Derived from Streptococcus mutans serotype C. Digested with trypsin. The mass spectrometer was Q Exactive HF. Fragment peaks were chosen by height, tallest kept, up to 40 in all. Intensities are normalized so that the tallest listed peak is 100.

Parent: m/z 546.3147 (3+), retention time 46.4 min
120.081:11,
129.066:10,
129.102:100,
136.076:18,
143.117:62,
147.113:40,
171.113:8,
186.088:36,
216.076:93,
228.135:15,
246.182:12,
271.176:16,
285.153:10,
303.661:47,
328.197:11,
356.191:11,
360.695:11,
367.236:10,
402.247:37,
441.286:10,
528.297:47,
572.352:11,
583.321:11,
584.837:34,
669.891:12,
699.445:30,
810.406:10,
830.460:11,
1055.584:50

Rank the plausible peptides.
AGGLGIIGGGNAPKEVVK
Match probability: 0.90

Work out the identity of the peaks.
147.113 → y1
246.182 → y2
699.445 → y6
1055.584 → y11
528.297 → y11++
584.837 → y12++
669.891 → y14++
129.066 → b2
186.088 → b3
356.191 → b5
129.102 → y1-H2O
328.197 → a5
228.135 → int(GGL)

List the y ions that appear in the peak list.
y1, y2, y6, y11, y12 and y14.

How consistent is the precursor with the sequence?
Using the theoretical m/z of 546.3175, one obtains an error of -5.2 ppm.

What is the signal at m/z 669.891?
m/z 669.891: y14++, the last 14 residues (GIIGGGNAPKEVVK), charge 2+.